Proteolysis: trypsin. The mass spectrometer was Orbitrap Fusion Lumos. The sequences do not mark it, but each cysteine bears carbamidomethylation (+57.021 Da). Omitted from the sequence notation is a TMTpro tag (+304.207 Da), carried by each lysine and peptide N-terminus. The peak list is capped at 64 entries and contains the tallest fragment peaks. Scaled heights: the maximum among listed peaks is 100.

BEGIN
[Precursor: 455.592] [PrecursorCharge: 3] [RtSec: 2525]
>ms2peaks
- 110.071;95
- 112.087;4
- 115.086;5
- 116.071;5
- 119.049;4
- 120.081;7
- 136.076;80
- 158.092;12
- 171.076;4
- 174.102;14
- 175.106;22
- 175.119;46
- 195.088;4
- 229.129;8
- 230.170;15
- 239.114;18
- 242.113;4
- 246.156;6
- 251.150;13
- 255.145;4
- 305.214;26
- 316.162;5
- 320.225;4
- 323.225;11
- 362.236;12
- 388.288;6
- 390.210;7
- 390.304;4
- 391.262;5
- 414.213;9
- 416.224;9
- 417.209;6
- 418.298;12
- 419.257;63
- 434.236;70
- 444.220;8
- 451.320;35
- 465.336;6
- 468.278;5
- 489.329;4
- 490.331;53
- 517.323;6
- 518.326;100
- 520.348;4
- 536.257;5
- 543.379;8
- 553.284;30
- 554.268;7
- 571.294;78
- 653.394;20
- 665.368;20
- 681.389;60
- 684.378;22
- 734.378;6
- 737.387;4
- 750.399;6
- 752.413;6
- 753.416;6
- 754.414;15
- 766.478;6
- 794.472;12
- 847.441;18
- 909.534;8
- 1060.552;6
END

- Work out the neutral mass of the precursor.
  1363.754 Da = 3 × (m/z − 1.00728).

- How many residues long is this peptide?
  It contains 10 residues.

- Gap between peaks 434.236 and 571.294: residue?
  The distance between the peaks is 137.058, which fits the residue mass of histidine (H), 137.059.

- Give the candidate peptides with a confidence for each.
  GGVYLHTSAR, 0.99

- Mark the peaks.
  imm H at 110.071; imm R-NH3 at 112.087; imm Y at 136.076; y1-NH3 at 158.092; y1 at 175.119; y2-NH3 at 229.129; HT internal at 239.114; y2 at 246.156; LH internal at 251.150; cleaved tag at 305.214; y3-NH3 at 316.162; b1 at 362.236; a2 at 391.262; YLH internal at 414.213; y4-H2O at 416.224; y4-NH3 at 417.209; b2 at 419.257; y4 at 434.236; a3 at 490.331; b3 at 518.326; y5-H2O at 553.284; y5-NH3 at 554.268; y5 at 571.294; a4 at 653.394; b4 at 681.389; y6 at 684.378; a5 at 766.478; b5 at 794.472; y7 at 847.441

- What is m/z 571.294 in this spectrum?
  Ion y5 is the peak at m/z 571.294: the last 5 residues (HTSAR), charge 1+.

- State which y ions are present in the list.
  y1, y2, y4, y5, y6 and y7.

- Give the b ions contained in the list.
  b1, b2, b3, b4 and b5.

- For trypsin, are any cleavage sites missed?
  No missed cleavages.